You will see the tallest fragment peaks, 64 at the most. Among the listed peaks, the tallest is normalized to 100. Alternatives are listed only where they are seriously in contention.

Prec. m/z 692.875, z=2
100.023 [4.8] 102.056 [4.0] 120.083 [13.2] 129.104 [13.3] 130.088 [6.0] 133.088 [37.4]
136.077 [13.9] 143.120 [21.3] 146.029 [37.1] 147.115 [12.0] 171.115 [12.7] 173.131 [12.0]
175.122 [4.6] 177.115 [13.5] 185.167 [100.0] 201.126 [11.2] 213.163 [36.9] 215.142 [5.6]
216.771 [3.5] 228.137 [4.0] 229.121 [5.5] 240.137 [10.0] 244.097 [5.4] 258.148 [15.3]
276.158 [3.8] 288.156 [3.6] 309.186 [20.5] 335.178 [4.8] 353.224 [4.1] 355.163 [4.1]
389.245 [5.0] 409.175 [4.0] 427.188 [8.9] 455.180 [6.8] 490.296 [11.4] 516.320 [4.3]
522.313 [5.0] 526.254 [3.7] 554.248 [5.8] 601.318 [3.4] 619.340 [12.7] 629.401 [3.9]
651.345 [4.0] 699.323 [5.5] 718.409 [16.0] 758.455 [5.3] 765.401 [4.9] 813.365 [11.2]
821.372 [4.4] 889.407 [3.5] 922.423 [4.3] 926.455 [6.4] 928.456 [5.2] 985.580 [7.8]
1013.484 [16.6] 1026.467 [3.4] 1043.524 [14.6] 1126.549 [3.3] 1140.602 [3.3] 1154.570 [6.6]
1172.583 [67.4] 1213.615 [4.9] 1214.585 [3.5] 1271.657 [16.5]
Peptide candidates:
#1 IVEN[-17.0265]DIVETLEK | likely
Precursor neutral mass: 1383.735 Da
Peak identities: 102.056 is E immonium | 129.104 is y1-H2O | 130.088 is y1-NH3 | 147.115 is y1 | 185.167 is a2 | 201.126 is VE-CO internal | 213.163 is b2 | 215.142 is TL internal | 229.121 is VE internal | 258.148 is y2-H2O | 276.158 is y2 | 389.245 is y3 | 490.296 is y4 | 526.254 is a5 | 554.248 is b5 | 601.318 is y5-H2O | 619.340 is y5 | 718.409 is y6 | 1154.570 is y10-H2O | 1172.583 is y10 | 1271.657 is y11

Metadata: Sample conditions: material: bacterial cells; medium: meat simulation medium; time: exponential growth phase. Protease used: trypsin. Acquired on Q Exactive HF-X with HCD.